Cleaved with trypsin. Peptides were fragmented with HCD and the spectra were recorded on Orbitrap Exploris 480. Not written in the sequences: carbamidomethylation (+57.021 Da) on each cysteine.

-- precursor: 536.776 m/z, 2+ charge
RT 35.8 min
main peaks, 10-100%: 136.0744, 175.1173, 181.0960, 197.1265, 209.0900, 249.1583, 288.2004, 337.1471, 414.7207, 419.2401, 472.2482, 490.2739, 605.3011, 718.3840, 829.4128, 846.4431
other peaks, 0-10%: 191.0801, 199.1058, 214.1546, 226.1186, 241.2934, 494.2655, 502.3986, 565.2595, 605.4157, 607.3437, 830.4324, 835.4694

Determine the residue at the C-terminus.
R, that is, arginine.

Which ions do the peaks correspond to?
- 175.1173: y1
- 288.2004: y2
- 419.2401: y3
- 490.2739: y4
- 605.3011: y5
- 718.3840: y6
- 846.4431: y7
- 472.2482: y8(2+)
- 829.4128: y7-NH3
- 414.7207: y7-H2O(2+)
- 209.0900: b2-H2O
- 337.1471: b3-H2O
- 565.2595: b5-H2O
- 199.1058: a2
- 226.1186: PQ internal

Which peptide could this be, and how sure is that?
EPQLDAMLR
Assignment confidence: 0.99

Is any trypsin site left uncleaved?
Zero.

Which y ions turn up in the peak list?
y1, y2, y3, y4, y5, y6, y7 and y8.

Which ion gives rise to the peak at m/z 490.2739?
The signal at m/z 490.2739 corresponds to y4, namely the last 4 residues (AMLR), charge 1+.